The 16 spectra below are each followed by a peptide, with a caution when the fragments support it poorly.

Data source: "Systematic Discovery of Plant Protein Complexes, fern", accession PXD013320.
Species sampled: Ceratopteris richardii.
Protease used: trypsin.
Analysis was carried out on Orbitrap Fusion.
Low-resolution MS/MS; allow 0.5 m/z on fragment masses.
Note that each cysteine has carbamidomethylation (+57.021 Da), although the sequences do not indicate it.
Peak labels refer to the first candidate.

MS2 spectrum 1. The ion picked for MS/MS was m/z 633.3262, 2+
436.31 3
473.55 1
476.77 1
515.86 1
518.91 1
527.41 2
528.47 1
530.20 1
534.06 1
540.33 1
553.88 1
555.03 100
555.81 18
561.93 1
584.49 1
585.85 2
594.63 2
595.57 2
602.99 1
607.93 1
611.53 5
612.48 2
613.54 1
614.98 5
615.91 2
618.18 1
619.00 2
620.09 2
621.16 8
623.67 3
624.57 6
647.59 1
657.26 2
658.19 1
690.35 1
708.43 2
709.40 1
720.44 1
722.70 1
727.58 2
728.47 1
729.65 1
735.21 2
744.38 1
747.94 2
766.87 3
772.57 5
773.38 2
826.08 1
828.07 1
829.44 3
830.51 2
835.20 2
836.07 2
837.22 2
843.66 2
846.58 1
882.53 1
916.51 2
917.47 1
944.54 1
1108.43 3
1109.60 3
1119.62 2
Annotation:
  555.03 y9^2
  1108.43 y9
  436.31 y4
  829.44 b7
  830.51 b7 13C
Interpretation: GVPEFWLSAMK picked at isotope +1 - 80%; else something else - 20%

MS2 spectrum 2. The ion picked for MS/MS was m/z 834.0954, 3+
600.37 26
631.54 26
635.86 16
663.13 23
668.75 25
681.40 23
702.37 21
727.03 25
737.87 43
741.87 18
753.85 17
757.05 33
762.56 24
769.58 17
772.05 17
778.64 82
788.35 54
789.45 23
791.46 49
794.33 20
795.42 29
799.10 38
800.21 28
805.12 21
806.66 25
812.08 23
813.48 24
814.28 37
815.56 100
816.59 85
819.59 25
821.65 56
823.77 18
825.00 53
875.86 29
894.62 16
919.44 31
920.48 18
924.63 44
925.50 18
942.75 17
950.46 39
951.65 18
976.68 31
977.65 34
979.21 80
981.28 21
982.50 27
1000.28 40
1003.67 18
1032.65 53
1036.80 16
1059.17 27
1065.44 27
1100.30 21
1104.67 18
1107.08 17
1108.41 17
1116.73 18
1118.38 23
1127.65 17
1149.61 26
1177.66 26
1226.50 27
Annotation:
  788.35 y15^2
  924.63 b9
  737.87 y14^2
  950.46 y19^2
  976.68 y9
  919.44 y8
  600.37 b5
  819.59 b17^2
  762.56 b15^2
  1104.67 y10
  925.50 b9 13C
  920.48 y8 13C
  1127.65 b22^2
Interpretation: FASFFGPGITAEIGQGGPNLYEVK picked at isotope +1 - 70%; else something else - 30%

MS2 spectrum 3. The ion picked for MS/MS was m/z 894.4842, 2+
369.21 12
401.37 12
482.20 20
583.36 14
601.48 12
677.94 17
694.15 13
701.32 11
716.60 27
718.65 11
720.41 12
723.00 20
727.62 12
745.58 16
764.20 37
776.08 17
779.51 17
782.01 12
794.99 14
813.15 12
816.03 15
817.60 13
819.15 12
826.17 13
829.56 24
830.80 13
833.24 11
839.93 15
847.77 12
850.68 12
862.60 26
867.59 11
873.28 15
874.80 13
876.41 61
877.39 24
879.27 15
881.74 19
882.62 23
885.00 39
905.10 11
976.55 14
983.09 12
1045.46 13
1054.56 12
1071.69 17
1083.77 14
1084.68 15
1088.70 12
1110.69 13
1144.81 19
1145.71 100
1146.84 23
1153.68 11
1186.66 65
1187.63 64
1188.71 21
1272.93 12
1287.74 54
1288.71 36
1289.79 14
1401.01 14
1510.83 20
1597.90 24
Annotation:
  1186.66 y10
  1287.74 y11
  885.00 prec-H2O^2
  1288.71 y11 13C
  716.60 y6
  1597.90 y14-NH3
  829.56 y7
  482.20 b5-H2O
  1071.69 b10
  583.36 b6-H2O
  976.55 y8
  1401.01 y12
  601.48 b6
  369.21 b4-H2O
  401.37 y3
Interpretation: DGITITPIFITVDPER picked at isotope +1 - 90%
Mods: none
Source protein: Thioredoxin domain-containing protein (KP509_01G082300, A0A8T2VN00)
Residues whose order the peaks leave open: D1-T4, P7-I8, T11-D13, P14-R16

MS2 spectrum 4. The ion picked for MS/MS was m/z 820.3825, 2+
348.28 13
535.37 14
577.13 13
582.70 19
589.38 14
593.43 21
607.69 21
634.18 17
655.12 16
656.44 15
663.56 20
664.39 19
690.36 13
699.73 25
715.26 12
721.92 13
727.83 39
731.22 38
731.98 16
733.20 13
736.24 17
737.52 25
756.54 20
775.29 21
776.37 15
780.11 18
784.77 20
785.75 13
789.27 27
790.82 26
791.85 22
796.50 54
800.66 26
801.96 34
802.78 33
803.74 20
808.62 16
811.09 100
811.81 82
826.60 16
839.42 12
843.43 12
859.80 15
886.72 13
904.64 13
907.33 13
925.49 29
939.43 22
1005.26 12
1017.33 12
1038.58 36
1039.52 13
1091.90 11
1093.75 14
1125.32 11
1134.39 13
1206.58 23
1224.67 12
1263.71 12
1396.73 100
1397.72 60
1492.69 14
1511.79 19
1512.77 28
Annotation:
  1396.73 y12
  811.09 prec-H2O^2
  1397.72 y12 13C
  796.50 y6
  1038.58 y8
  925.49 y7
  1206.58 y10-H2O
  756.54 y13^2
  1511.79 y13
  826.60 b8-H2O
  1039.52 y8 13C
  715.26 b7
  1224.67 y10
Interpretation: KN(+0.98)GDSVIEYNTENR - 95%
Mods: deamidation on N2
Source protein: Uncharacterized protein (KP509_12G033600, A0A8T2TQZ6)
Residues whose order the peaks leave open: G3-D4, S5-V6, Y9-R14

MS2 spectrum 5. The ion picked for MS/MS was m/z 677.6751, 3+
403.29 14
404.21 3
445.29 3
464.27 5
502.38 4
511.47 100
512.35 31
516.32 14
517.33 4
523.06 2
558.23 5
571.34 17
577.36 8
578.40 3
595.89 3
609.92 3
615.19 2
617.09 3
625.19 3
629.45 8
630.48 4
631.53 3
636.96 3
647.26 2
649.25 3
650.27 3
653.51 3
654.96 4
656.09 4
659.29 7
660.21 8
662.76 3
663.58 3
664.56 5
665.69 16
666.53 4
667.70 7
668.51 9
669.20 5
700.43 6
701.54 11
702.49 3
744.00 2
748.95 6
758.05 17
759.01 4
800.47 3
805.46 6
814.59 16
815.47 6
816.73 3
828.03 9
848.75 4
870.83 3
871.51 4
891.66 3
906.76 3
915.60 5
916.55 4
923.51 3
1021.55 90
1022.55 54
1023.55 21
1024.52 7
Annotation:
  758.05 b13^2
  814.59 b14^2
  665.69 b11^2
  403.29 y3
  516.32 y4
  701.54 b12^2
  629.45 y5
  700.43 y6
  517.33 y4 13C
  630.48 y5 13C
  404.21 y3 13C
  445.29 b4
  923.51 b8
Interpretation: VTEDDHLIEYDALLLDR picked at isotope +1 - 99%
Mods: none
Source protein: phosphoenolpyruvate carboxylase (KP509_20G053500, A0A8T2SG43)
Residues whose order the peaks leave open: V1-D4, D5-I8, E9-D11, L15-R17

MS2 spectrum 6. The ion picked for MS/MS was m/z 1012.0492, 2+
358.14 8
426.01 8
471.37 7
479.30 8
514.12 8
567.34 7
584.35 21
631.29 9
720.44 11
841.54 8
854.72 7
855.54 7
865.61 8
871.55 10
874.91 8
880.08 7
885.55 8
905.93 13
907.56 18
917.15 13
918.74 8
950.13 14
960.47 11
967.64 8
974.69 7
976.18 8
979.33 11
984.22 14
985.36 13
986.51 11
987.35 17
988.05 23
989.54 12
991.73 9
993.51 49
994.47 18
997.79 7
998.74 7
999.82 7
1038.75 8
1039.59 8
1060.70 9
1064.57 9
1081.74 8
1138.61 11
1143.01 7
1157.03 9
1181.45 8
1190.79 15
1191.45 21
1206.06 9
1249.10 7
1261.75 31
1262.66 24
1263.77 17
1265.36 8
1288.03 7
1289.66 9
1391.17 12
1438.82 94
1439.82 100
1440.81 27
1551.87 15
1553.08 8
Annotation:
  1439.82 y14 13C
  1438.82 y14
  584.35 b6
  1551.87 y15
  1138.61 b12
  1064.57 b11-NH3
  841.54 a9
  1038.75 y10
  358.14 b4
  567.34 b6-NH3
  471.37 b5
Interpretation: NAGDIIPTSDPGILLAIADR picked at isotope +1 - 70%; else something else - 30%

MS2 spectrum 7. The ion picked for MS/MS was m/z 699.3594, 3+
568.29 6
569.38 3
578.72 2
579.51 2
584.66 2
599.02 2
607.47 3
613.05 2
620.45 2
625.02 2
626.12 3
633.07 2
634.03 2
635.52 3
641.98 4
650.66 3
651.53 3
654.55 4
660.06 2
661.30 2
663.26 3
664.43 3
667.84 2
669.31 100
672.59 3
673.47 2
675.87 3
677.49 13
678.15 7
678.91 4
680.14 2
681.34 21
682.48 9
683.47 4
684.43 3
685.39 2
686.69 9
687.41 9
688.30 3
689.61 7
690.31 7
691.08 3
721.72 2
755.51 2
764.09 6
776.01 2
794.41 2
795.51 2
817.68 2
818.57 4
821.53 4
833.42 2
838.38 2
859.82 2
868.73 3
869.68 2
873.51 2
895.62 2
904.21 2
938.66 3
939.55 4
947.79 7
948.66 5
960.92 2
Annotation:
  681.34 y5
  682.48 y5 13C
  568.29 y4
  569.38 y4 13C
  794.41 y6
Interpretation: SLSATGDKPIADGSLLDFMR picked at isotope +2 - 99%
Mods: none
Source protein: phosphoenolpyruvate carboxylase (KP509_13G014900, A0A8T2TFL7)
Residues whose order the peaks leave open: S1-S14, D17-R20

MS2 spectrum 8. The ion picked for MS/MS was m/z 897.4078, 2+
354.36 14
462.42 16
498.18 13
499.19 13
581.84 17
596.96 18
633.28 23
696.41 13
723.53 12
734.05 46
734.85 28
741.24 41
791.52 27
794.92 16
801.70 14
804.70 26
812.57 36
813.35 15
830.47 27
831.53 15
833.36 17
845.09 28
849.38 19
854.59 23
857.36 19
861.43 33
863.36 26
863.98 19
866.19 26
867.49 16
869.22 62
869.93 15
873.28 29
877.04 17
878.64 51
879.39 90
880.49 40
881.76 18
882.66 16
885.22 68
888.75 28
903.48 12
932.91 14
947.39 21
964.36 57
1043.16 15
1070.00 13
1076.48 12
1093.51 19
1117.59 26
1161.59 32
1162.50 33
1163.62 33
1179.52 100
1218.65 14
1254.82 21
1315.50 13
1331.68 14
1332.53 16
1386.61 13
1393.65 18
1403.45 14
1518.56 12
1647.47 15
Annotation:
  1179.52 y11
  964.36 y9
  734.05 y7
  812.57 y15^2
  1161.59 b11
  734.85 y7 13C
  830.47 b8
  863.36 y8
  633.28 y6
  947.39 y9-NH3
  1393.65 y13
  1332.53 b13
  462.42 y4
  831.53 b8 13C
  1218.65 b12
  1403.45 b14
  1315.50 b13-NH3
  1386.61 b14-NH3
  498.18 b5-H2O
  1518.56 b15
Interpretation: AVTEDVSQTETGNAN(+0.98)EK - 95%
Mods: deamidation on N15
Source protein: S1 motif domain-containing protein (KP509_32G048200, A0A8T2QT36)
Residues whose order the peaks leave open: A1-V2, T3-E4, D5-V6, S7-Q8, E16-K17

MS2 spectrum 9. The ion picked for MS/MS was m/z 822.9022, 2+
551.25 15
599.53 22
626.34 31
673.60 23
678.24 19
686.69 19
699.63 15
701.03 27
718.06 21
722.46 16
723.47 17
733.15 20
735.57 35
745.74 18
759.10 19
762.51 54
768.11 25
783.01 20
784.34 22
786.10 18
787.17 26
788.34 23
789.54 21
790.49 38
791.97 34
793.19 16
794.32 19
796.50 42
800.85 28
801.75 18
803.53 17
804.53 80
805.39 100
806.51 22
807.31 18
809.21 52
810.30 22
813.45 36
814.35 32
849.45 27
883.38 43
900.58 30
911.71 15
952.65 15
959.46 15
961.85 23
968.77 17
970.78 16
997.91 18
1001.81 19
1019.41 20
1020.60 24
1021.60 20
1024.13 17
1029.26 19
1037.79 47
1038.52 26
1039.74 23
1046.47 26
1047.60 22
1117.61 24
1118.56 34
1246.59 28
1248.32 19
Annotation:
  762.51 b7
  883.38 y8
  796.50 y7
  813.45 prec-H2O^2
  626.34 y5
  1246.59 y11
  849.45 b8
  1046.47 y9
  1117.61 y10
Interpretation: N(+0.98)GILEAYSGIM(+15.99)QGFK - 45%; else something else - 55%

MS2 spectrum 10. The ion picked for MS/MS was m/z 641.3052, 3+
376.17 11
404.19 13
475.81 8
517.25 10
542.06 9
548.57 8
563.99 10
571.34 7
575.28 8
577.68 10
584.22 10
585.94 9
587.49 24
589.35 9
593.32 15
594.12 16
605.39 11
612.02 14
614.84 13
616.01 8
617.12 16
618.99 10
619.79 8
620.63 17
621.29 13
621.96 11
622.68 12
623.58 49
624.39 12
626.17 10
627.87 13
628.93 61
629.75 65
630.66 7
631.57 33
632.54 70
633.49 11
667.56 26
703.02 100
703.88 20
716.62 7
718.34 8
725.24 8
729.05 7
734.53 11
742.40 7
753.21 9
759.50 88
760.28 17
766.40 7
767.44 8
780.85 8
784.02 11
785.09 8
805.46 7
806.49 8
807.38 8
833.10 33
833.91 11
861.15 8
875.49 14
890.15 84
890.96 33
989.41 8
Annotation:
  703.02 y12^2
  759.50 y13^2
  890.15 y15^2
  628.93 b12-H2O^2
  833.10 y14^2
  667.56 y11^2
  404.19 b4
  517.25 b5
  585.94 y10^2
  571.34 b6-NH3
Interpretation: AANFIAYDSSFSEDQKK picked at isotope +1 - 90%
Mods: none
Source protein: peptidylprolyl isomerase (KP509_39G059500, A0A8T2Q1T4)
Residues whose order the peaks leave open: D8-K17

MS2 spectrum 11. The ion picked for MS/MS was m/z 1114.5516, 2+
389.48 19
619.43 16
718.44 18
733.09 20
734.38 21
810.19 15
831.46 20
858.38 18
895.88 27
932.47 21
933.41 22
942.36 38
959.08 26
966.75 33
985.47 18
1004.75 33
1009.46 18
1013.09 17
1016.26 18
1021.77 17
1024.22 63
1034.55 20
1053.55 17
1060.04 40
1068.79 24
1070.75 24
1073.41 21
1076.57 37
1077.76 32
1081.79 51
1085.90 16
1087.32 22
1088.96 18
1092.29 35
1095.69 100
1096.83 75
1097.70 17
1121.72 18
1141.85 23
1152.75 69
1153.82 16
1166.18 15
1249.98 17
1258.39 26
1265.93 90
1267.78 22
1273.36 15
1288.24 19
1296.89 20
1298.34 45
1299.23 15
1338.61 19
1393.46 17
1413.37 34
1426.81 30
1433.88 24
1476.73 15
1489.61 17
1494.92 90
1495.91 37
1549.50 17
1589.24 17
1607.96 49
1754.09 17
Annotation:
  1095.69 y9
  1265.93 y11
  1494.92 y13
  1096.83 y9 13C
  1152.75 y10
  1607.96 y14
  1495.91 y13 13C
  1076.57 b10
  1077.76 b10 13C
  734.38 b7
  831.46 b8-NH3
  389.48 y3
  718.44 y6
  1021.77 y18^2
  1153.82 y10 13C
Interpretation: DAYAEALNN(+0.98)LGYTLETVIEK - 65%; else DAYAEALN(+0.98)NLGYTLETVIEK - 30%
Source protein: Alpha-1,4 glucan phosphorylase (KP509_11G073600, A0A8T2TR40)

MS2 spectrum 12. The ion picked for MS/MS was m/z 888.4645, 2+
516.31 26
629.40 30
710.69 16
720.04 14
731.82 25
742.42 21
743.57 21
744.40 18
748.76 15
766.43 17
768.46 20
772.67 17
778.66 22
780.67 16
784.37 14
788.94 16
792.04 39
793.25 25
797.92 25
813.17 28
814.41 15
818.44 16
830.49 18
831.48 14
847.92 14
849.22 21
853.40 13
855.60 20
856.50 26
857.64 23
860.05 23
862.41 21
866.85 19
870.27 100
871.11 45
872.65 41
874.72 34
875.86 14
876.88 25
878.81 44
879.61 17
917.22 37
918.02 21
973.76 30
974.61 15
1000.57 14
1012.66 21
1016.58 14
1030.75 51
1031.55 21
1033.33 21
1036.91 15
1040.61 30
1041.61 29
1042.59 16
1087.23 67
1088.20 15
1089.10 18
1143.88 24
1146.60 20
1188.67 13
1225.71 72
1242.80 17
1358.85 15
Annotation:
  878.81 prec-H2O^2
  629.40 y5
  516.31 y4
  742.42 y6
  1033.33 b10
  1146.60 b11
  1358.85 b13
Interpretation: SSTTVDEALELLVQNR picked at isotope +1 - 45%; else something else - 55%

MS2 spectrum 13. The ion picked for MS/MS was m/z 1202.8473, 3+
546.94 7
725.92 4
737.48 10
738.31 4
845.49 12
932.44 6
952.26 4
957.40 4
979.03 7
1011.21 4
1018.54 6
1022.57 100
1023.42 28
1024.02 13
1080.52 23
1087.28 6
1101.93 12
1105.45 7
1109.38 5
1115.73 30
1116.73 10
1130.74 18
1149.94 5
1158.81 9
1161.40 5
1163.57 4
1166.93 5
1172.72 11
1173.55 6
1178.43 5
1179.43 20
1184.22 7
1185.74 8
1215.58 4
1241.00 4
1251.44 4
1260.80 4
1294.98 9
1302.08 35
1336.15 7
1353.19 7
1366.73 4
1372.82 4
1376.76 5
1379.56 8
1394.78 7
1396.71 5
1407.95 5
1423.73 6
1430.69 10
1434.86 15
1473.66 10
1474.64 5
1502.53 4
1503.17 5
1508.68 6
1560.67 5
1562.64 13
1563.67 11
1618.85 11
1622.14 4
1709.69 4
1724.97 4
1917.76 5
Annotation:
  1022.57 y21^2
  1302.08 y27^2
  1115.73 y23^2
  1080.52 y22^2
  1562.64 b16
  1101.93 y34^3
  1563.67 b16 13C
  1172.72 y24^2
  1430.69 b15-NH3
  1379.56 b28^2
  1105.45 b11
  546.94 y11^2
  1376.76 b14
  1163.57 y24-H2O^2
  1251.44 y26^2
  1366.73 y28^2
  1502.53 y31^2
Interpretation: ESSPSDQSGETSAIADPGEAAPADQ(+0.98)DKDSPSGSDTAK - 25%; else something else - 75%

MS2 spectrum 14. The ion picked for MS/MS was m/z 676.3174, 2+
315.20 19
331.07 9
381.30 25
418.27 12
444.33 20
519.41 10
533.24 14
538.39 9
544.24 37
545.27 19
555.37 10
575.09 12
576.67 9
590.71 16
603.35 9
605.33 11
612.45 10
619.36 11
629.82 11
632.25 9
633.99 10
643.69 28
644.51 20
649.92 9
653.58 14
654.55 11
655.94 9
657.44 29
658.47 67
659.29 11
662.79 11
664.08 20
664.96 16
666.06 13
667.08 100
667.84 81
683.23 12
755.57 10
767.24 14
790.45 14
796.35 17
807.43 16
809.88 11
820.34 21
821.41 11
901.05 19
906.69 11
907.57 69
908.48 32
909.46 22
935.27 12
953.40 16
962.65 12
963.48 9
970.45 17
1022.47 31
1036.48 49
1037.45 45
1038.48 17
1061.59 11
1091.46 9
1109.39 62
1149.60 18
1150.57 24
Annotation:
  667.08 prec-H2O^2
  907.57 y7
  1036.48 y8
  544.24 y4
  908.48 y7 13C
  657.44 y5
  381.30 y3
  820.34 y6
  444.33 b4
  315.20 b3
  1149.60 y9
  970.45 b8
  953.40 b8-NH3
  807.43 b7
  790.45 b7-NH3
  821.41 y6 13C
Interpretation: NSLESYIYSM(+15.99)K picked at isotope +1 - 99%
Mods: oxidation on M10
Source protein: Uncharacterized protein (KP509_30G063000, A0A8T2R315)
Residues whose order the peaks leave open: N1-S2, S9-K11

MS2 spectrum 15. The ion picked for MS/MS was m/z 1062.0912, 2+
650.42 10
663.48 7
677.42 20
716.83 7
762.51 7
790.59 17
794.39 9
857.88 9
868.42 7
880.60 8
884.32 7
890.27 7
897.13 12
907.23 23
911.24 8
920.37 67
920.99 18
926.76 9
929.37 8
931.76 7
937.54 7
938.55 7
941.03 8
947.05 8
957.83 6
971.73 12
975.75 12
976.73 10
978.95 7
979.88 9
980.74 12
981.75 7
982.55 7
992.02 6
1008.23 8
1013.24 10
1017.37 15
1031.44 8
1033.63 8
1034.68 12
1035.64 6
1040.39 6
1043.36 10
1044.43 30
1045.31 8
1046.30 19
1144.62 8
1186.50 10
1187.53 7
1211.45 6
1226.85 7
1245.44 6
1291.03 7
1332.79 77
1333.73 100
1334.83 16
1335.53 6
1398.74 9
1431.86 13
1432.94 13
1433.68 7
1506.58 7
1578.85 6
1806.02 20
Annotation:
  1332.79 y13
  920.37 y17^2
  790.59 b7
  1432.94 y14 13C
  1431.86 y14
  650.42 y6
  794.39 y8
  762.51 a7
  663.48 a6
  1578.85 y15
Interpretation: LGIPYFVPSLQLGSFGGITR picked at isotope +1 - 90%
Mods: none
Source protein: Peptidase M50 domain-containing protein (KP509_26G054600, A0A8T2RL19)
Residues whose order the peaks leave open: L1-I3, P4-Y5, P8-L12, G13-S14, F15-R20

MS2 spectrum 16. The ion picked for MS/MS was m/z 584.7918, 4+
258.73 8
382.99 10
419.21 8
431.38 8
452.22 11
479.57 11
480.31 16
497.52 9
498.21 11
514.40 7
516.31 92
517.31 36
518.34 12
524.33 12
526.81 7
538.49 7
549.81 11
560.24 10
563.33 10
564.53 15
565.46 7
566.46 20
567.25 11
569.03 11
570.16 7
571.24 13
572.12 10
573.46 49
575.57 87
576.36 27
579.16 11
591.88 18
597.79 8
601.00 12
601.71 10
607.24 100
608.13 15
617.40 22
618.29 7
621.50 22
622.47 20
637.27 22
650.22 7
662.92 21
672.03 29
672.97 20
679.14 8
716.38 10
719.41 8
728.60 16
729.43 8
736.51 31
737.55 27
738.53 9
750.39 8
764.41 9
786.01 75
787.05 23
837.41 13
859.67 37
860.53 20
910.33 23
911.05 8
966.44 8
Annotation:
  607.24 b16^3
  516.31 y4
  786.01 b14^2
  573.46 b15^3
  859.67 b15^2
  517.31 y4 13C
  672.03 b12^2 or b18^3
  910.33 b16^2
  621.50 b11^2
  617.40 y5
  728.60 b13^2
  560.24 b5
  764.41 y6
  258.73 y4^2
  419.21 y3
  618.29 y5 13C
Interpretation: YHSDGLDKDPITIDFTPPFR picked at isotope +2 - 99%
Mods: none
Source protein: Lysine--tRNA ligase (KP509_03G004900, A0A8T2V0N3)
Residues whose order the peaks leave open: Y1-G5, L6-I11, T12-I13, P18-R20